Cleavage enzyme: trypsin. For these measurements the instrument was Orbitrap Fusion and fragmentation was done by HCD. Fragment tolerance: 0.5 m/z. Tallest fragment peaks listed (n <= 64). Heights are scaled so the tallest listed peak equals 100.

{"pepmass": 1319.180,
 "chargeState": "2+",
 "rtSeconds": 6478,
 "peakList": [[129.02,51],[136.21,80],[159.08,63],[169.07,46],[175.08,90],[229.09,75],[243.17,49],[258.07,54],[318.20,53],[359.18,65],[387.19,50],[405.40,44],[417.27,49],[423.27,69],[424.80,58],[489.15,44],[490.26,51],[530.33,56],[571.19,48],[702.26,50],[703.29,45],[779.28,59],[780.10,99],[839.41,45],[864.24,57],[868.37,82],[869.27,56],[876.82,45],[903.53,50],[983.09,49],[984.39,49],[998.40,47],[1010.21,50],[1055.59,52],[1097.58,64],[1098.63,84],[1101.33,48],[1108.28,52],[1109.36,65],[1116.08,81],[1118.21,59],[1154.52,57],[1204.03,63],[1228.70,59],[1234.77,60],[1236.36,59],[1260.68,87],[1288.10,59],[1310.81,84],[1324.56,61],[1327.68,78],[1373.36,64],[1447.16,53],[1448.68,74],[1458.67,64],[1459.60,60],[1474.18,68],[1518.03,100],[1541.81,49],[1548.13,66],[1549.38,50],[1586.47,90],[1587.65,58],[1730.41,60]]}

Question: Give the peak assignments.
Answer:
  175.08 y1
  868.37 y7
  136.21 imm(Y)
  1327.68 y11
  423.27 b3
  1097.58 y9
  1458.67 y12
  159.08 imm(W)
  1459.60 y12 13C
  1228.70 y10
  869.27 y7 13C
  1108.28 y19++
  387.19 y3
  839.41 b7

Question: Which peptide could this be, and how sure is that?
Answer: KFFPGYVLVQMVMNDASWHLVR, probability 0.99

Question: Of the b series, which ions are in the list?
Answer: b3 and b7.

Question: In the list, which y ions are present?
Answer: y1, y3, y7, y9, y10, y11, y12 and y19.

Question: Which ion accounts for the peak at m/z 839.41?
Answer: Ion b7 is the peak at m/z 839.41: the first 7 residues (KFFPGYV), charge 1+.

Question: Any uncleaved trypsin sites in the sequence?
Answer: Missed cleavage count: 1; located after K1.